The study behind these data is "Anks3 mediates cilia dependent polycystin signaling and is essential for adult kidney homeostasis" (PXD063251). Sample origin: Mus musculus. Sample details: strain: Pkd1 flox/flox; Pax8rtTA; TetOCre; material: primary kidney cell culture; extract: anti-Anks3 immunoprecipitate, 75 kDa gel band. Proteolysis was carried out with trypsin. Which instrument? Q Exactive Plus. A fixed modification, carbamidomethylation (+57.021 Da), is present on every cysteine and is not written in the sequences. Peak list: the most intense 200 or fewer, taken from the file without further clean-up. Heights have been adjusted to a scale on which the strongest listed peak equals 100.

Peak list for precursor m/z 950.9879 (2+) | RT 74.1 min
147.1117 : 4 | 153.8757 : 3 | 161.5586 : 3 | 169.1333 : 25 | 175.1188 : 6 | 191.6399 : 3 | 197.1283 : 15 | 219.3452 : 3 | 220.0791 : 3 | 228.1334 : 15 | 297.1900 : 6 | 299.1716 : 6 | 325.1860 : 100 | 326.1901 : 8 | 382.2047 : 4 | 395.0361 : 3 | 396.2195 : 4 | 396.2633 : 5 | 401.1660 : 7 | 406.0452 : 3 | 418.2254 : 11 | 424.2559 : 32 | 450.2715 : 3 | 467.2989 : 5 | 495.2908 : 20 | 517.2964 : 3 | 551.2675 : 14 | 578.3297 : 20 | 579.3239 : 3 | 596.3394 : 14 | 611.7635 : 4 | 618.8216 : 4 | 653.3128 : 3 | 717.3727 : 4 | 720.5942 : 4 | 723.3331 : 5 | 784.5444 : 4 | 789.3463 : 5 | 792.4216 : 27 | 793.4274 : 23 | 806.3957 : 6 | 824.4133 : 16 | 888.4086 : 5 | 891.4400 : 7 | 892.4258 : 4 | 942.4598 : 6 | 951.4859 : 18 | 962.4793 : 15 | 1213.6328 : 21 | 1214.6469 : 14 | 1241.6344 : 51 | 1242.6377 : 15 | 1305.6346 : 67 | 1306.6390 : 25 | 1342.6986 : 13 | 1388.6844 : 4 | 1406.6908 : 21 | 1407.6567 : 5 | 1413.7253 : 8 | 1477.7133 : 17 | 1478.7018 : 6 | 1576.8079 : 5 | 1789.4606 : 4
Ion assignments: 147.1117 -> y1, 169.1333 -> a2, 197.1283 -> b2, 228.1334 -> int VQ, 297.1900 -> a3, 299.1716 -> int QVA, 325.1860 -> b3, 326.1901 -> b3 isotope, 418.2254 -> y4, 424.2559 -> b4, 467.2989 -> a5, 495.2908 -> b5, 517.2964 -> y5, 578.3297 -> b6-H2O, 596.3394 -> b6, 653.3128 -> y13^2, 717.3727 -> y7, 891.4400 -> y9, 942.4598 -> precursor-NH3^2, 962.4793 -> y10, 1241.6344 -> y13-CH4SO, 1242.6377 -> y13-CH4SO isotope, 1305.6346 -> y13, 1306.6390 -> y13 isotope, 1388.6844 -> y14-H2O, 1406.6908 -> y14, 1413.7253 -> y15-CH4SO, 1477.7133 -> y15, 1576.8079 -> y16
Potential peptides:
  PVQVATPM(ox)VASSEAVAAEK (98%)
Calculated mass: 1899.9612 Da
Mass error: +0.0 ppm
Bond coverage: 11 of 18
Source protein: Rab11 family-interacting protein 5 (Rab11fip5, Q8R361)
Protein positions: 429-447
Organism: Mus musculus
Neutral mass: 1899.961 Da
Order not shown by the fragments: P1-V2, P7-V9, E13-A14, A16-E18